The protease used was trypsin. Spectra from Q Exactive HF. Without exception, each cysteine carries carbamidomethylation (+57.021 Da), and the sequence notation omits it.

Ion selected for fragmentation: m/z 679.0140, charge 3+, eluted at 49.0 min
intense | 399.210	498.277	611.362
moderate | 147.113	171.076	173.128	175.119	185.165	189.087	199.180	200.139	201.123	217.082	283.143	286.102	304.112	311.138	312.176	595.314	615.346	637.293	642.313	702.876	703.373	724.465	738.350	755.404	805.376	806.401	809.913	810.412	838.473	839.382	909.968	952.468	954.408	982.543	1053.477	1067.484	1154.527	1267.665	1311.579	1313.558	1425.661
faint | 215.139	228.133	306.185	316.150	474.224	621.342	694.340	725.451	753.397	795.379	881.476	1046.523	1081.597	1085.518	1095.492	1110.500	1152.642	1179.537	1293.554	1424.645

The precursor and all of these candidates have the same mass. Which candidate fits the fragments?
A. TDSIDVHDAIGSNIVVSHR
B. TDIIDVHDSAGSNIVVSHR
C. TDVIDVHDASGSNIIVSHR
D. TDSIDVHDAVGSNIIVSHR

Option D: TDSIDVHDAVGSNIIVSHR. The matched b and y ions number 14 for A, 7 for B, 15 for C and 21 for D.

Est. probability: 99%
Peaks accounted for: 173.128 -> internal-SI-CO; 175.119 -> y1; 189.087 -> a2; 200.139 -> internal-NI-CO; 201.123 -> internal-SI; 217.082 -> b2; 228.133 -> internal-NI; 286.102 -> b3-H2O; 304.112 -> b3; 306.185 -> y5++; 312.176 -> y2; 316.150 -> internal-DSI; 399.210 -> y3; 498.277 -> y4; 611.362 -> y5; 694.340 -> y13-NH3++; 702.876 -> y13++; 703.373 -> y13++ isotope; 809.913 -> y15++; 810.412 -> b16-NH3++; 838.473 -> y7; 909.968 -> y17++; 954.408 -> b9; 982.543 -> y9; 1053.477 -> b10; 1081.597 -> y10; 1110.500 -> b11; 1152.642 -> y11; 1179.537 -> b12-H2O; 1267.665 -> y12; 1293.554 -> b13-H2O; 1311.579 -> b13; 1424.645 -> b14
Likely also present: NGSKPSAIQSDIDEGLYSR, 3+, precursor 679.67. Ions: 595.314 -> y5; 642.313 -> b7; 755.404 -> b8; 839.382 -> y7; 952.468 -> y8; 1085.518 -> b11; 1154.527 -> y10